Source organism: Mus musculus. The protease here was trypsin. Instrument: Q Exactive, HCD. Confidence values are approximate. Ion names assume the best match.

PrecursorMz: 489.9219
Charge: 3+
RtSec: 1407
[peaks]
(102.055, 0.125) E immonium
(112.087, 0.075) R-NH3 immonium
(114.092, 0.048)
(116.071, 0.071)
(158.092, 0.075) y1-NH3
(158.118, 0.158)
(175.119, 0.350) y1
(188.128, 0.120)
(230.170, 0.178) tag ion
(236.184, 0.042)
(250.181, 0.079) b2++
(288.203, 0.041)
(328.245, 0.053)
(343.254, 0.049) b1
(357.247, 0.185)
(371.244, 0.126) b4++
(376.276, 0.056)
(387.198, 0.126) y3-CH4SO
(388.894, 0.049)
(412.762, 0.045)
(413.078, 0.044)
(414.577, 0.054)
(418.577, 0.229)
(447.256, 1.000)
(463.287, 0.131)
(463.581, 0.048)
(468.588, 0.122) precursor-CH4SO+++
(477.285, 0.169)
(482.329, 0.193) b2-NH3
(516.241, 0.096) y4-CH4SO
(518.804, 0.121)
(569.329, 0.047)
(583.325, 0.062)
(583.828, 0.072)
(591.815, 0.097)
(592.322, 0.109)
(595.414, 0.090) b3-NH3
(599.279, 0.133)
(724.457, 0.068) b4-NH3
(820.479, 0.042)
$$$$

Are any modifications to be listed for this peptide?
Yes. To report: a TMT 6/10/11-plex tag on the N-terminus, oxidation on M5 and oxidation on M7.

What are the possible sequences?
(tmt)-LRLEM(ox)EM(ox)ER
Chance of being right: 99%

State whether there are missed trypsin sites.
Number missed: 1, directly after R2.

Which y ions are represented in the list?
y1.